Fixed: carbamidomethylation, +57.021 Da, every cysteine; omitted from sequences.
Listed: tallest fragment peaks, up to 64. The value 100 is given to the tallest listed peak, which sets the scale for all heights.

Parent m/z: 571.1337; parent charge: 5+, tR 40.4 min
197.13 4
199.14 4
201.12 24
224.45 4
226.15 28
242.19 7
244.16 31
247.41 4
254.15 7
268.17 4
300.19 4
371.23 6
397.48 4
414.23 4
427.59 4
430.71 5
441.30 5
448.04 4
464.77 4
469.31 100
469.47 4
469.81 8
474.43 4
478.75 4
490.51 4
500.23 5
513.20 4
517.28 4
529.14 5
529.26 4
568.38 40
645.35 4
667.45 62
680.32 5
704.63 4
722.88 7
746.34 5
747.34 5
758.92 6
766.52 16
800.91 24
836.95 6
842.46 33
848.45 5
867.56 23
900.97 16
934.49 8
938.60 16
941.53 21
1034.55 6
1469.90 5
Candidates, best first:
* SILKLDGDVLM[Oxidation]KDVQEIATVVVPKPK (confidence 0.90)
Chemical formula: C128H223N31O39S; Error: +6.3 ppm; Explained intensity: 74%; Bond coverage: 12 of 25; Species: Homo sapiens; Neutral mass: 2850.632 Da
Marked peaks:
VP internal	197.13
VV internal	199.14
b2	201.12
y2-H2O	226.15
LK internal	242.19
y2	244.16
TVV internal	300.19
ATVV internal	371.23
KLDG internal	414.23
y4	469.31
y9++	469.81
y5	568.38
y6	667.45
b13++	722.88
y7	766.52
b8	842.46
y8	867.56
b16++	900.97
y9	938.60
b9	941.53
b19-H2O++	1034.55

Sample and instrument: Species: Homo sapiens. Recorded for this sample: strain: HEK293T; material: cells. Cleaved with trypsin. The experiment used HCD for fragmentation.